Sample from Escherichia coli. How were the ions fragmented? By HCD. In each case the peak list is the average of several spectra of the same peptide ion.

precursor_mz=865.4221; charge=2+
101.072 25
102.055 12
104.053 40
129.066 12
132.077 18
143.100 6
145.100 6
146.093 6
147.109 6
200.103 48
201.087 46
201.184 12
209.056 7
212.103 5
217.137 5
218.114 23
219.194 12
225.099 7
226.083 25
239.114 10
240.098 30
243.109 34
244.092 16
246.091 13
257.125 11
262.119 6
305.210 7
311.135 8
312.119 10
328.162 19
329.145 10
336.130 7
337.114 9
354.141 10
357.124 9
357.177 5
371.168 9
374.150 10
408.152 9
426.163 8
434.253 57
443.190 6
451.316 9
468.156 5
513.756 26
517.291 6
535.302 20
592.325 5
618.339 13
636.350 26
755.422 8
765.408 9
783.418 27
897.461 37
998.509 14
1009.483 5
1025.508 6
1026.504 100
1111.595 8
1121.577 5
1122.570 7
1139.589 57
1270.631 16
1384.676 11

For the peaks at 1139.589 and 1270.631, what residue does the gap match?
The observed gap, 131.042, agrees with the residue mass of methionine (M), 131.040.

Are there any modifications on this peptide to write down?
Yes; an iTRAQ 8-plex tag on the N-terminus.

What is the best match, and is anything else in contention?
[iTRAQ8plex]-ETTFNELMNQQA [very high, 99%]

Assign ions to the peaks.
y2: 218.114
b1: 434.253
b2: 535.302
b3: 636.350
b4: 783.418
b5: 897.461
b6: 1026.504
b7: 1139.589
b8: 1270.631
b9: 1384.676
y2-H2O: 200.103
y2-NH3: 201.087
y3-H2O: 328.162
y3-NH3: 329.145
y4-NH3: 443.190
b2-H2O: 517.291
b3-H2O: 618.339
b4-H2O: 765.408
b6-NH3: 1009.483
b7-H2O: 1121.577
b7-NH3: 1122.570
a4: 755.422
a6: 998.509
a7: 1111.595
int(NE-H2O): 226.083
int(NQ): 243.109
int(NE): 244.092
int(MN): 246.091
int(QQ): 257.125
int(FN): 262.119
int(NEL): 357.177
int(NQQ): 371.168
int(MNQ): 374.150
imm(Q): 101.072
imm(E): 102.055
imm(M): 104.053
tag ion: 305.210

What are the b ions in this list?
b1, b2, b3, b4, b5, b6, b7, b8 and b9.